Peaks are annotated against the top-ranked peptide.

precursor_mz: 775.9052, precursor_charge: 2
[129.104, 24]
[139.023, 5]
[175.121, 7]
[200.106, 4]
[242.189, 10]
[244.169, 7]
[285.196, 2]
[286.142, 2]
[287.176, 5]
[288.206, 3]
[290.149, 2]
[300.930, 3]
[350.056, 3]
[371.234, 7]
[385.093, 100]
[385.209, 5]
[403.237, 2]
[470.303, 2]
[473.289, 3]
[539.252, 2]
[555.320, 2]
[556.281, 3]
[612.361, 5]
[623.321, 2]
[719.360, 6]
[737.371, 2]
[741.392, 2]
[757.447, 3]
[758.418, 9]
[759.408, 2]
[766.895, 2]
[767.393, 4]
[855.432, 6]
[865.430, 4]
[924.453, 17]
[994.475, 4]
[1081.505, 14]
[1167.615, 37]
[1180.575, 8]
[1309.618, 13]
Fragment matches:
  175.121 y1
  290.149 y2
  403.237 y3
  623.321 y5
  737.371 y6
  865.430 y7
  994.475 y8
  1081.505 y9
  1180.575 y10
  1309.618 y11
  719.360 y12^2
  242.189 b2
  371.234 b3
  470.303 b4
  766.895 precursor-H2O^2
  767.393 precursor-NH3^2
Peptide candidates:
* LKEVSEQNGYIDR (prob. 99%)
Elemental formula: C66H107N19O24
Monoisotopic mass: 1549.7736 Da
Error: +14.3 ppm
Matched intensity: 26%
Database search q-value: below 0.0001
Precursor neutral mass: 1549.796 Da
Order not fixed by the main ion series: G9-Y10

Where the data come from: The sample: material: bacterial cells; medium: meat simulation medium; time: exponential growth phase. The digestion used trypsin. Fragmentation was carried out by HCD, with Q Exactive HF-X as the instrument.